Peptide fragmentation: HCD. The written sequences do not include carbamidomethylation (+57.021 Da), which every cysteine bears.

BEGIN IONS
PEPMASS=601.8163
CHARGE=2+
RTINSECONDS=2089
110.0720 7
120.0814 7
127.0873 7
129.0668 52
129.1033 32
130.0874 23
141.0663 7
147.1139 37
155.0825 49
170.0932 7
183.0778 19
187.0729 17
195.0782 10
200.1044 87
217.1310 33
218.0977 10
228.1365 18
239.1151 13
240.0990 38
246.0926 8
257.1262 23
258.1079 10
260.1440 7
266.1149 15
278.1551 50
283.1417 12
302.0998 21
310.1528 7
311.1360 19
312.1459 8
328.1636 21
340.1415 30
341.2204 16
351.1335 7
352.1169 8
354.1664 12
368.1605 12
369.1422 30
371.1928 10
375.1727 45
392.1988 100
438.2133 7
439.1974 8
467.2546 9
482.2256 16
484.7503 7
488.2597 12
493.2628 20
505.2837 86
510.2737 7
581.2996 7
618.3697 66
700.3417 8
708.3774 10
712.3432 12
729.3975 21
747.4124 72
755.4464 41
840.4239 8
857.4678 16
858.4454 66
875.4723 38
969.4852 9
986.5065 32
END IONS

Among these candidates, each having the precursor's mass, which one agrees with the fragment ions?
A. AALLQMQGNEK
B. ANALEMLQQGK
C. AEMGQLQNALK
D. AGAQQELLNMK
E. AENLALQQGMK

D = AGAQQELLNMK.

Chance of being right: 99%
Peak labels: 147.1139: y1, 278.1551: y2, 392.1988: y3, 505.2837: y4, 618.3697: y5, 747.4124: y6, 875.4723: y7, 129.0668: b2, 200.1044: b3, 328.1636: b4, 129.1033: y1-H2O, 130.0874: y1-NH3, 260.1440: y2-H2O, 375.1727: y3-NH3, 488.2597: y4-NH3, 729.3975: y6-H2O, 857.4678: y7-H2O, 858.4454: y7-NH3, 986.5065: y8-NH3, 493.2628: y8-H2O 2+, 310.1528: b4-H2O, 311.1360: b4-NH3, 438.2133: b5-H2O, 439.1974: b5-NH3, 218.0977: internal NM-CO, 228.1365: internal LN, 240.0990: internal QE-H2O, 246.0926: internal NM, 257.1262: internal QQ, 258.1079: internal QE, 341.2204: internal LLN, 371.1928: internal QEL